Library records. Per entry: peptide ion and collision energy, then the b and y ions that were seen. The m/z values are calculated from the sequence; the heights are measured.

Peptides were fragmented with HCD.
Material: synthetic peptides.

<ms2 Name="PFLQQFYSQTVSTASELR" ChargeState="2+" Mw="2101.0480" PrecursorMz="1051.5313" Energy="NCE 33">
<mass>175.119 245.128 288.203 358.213 486.271 575.315 614.330 761.398 763.394 862.463 963.511 1091.569 1178.601 1341.664 1488.733 1616.792 1744.850</mass>
<abundance>679 999 283 586 343 231 167 245 474 373 471 185 874 979 996 511 218</abundance>
<annotation>"y1" "b2" "y2" "b3" "b4" "y5" "b5" "b6" "y7" "y8" "y9" "y10" "y11" "y12" "y13" "y14" "y15"</annotation>
</ms2>

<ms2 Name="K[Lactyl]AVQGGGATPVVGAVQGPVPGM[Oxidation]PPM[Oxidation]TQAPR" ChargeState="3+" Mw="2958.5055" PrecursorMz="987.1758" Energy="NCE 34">
<mass>175.119 272.160 272.172 343.209 371.229 408.705 457.232 499.287 519.783 597.828 607.786 741.389 816.403 842.437 913.456 1038.558 1214.566 1265.685 1410.687 1467.708</mass>
<abundance>338 150 263 112 374 70 550 319 95 122 683 118 103 495 999 200 753 126 134 124</abundance>
<annotation>"y1" "b2" "y2" "y3" "b3" "y7 2+" "y8 2+" "b4" "b11 2+" "b13 2+" "y11 2+" "b8" "y7" "b9" "y8" "b11" "y11" "b14" "y13" "y14"</annotation>
</ms2>

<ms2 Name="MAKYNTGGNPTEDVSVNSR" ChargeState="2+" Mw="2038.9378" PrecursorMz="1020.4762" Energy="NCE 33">
<mass>175.119 262.151 376.194 475.262 552.270 562.294 661.363 776.390 905.432 1006.480 1103.533 1217.576 1274.597 1331.619 1432.666 1546.709 1709.773</mass>
<abundance>169 78 454 123 42 493 216 222 98 63 999 162 183 308 144 133 49</abundance>
<annotation>"y1" "y2" "y3" "y4" "y10 2+" "y5" "y6" "y7" "y8" "y9" "y10" "y11" "y12" "y13" "y14" "y15" "y16"</annotation>
</ms2>

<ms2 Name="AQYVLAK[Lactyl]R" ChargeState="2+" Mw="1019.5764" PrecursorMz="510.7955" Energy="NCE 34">
<mass>175.119 200.103 280.182 363.166 375.235 446.272 462.235 559.356 575.319 658.425 821.488</mass>
<abundance>198 534 11 144 63 208 15 513 15 440 999</abundance>
<annotation>"y1" "b2" "y4 2+" "b3" "y2" "y3" "b4" "y4" "b5" "y5" "y6"</annotation>
</ms2>

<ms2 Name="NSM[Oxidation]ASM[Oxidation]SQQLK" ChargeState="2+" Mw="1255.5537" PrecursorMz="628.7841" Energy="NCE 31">
<mass>147.113 202.082 260.197 349.118 375.694 388.255 419.210 420.155 454.729 507.187 516.314 528.247 603.346 750.381 837.413 869.313 908.451 997.371 1055.486</mass>
<abundance>685 205 201 601 65 327 19 119 190 59 166 343 380 376 612 8 999 32 116</abundance>
<annotation>"y1" "b2" "y2" "b3" "y6 2+" "y3" "y7 2+" "b4" "y8 2+" "b5" "y4" "y9 2+" "y5" "y6" "y7" "b8" "y8" "b9" "y9"</annotation>
</ms2>

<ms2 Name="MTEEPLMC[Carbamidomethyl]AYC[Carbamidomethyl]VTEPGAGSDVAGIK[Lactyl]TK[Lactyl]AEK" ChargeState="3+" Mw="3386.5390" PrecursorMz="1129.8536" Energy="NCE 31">
<mass>147.113 233.095 276.155 347.193 362.138 481.282 491.181 547.309 594.845 648.356 701.317 724.386 759.904 832.358 836.941 848.472 901.463 951.986 961.556 1001.521 1018.578 1063.426 1089.615 1163.068 1188.683 1303.710 1344.122 1370.602 1390.742 1400.664 1447.764 1449.190 1513.711 1518.801 1575.822 1672.875 1801.918 1812.731</mass>
<abundance>99 46 38 135 35 51 173 120 13 224 111 10 6 110 999 273 19 7 36 44 354 29 328 27 102 58 5 7 42 5 146 9 21 13 44 255 32 17</abundance>
<annotation>"y1" "b2" "y2" "y3" "b3" "y7 2+" "b4" "y4" "y10 2+" "y5" "b6" "y13 2+" "y14 2+" "b7" "y16 2+" "y6" "y17 2+" "y18 2+" "y7" "y19 2+" "y8" "b9" "y9" "y21 2+" "y10" "y11" "y24 2+" "b25 2+" "y12" "y25 2+" "y13" "y26 2+" "y27 2+" "y14" "y15" "y16" "y17" "b15"</annotation>
</ms2>

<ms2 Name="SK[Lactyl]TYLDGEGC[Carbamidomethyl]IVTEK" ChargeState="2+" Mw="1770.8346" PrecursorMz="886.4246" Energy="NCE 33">
<mass>147.113 276.155 288.155 377.203 389.203 476.271 589.356 780.377 806.408 837.399</mass>
<abundance>328 203 999 452 845 323 139 81 79 77</abundance>
<annotation>"y1" "y2" "b2" "y3" "b3" "y4" "y5" "b6" "y7" "b7"</annotation>
</ms2>

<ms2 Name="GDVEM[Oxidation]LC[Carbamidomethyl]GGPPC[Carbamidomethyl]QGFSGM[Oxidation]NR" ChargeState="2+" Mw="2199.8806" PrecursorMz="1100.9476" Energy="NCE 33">
<mass>175.119 272.124 493.219 580.251 662.282 784.341 1323.557 1380.578</mass>
<abundance>995 332 340 659 771 579 999 390</abundance>
<annotation>"y1" "b3" "y4" "y5" "y12 2+" "y7" "y12" "y13"</annotation>
</ms2>